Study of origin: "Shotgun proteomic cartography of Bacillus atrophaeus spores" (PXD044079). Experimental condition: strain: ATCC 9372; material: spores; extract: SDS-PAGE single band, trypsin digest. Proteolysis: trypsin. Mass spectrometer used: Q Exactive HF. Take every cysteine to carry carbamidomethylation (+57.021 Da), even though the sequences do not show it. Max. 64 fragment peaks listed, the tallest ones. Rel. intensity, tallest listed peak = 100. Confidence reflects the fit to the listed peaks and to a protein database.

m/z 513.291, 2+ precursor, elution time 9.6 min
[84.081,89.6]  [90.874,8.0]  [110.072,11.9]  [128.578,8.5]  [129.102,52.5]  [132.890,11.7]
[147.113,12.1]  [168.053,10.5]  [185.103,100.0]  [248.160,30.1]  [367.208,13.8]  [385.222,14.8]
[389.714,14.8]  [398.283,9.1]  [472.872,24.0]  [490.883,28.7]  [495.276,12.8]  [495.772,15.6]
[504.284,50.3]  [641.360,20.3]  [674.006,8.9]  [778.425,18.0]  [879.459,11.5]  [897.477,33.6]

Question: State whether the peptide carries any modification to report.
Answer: None.

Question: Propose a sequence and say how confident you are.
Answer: KGNVEIHTK, almost certain, 99%

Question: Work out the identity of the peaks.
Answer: 84.08 immonium K-NH3 | 129.10 y1-H2O | 504.28 p-H2O(2+) | 897.48 y8 | 248.16 y2 | 641.36 b6 | 778.43 b7 | 385.22 y3 | 389.71 b7(2+) | 367.21 y3-H2O | 147.11 y1 | 110.07 immonium H | 879.46 b8

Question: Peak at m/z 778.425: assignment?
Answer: Peak m/z 778.425 -> b7: the first 7 residues (KGNVEIH), charge 1+.

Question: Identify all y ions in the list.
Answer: y1, y2, y3 and y8.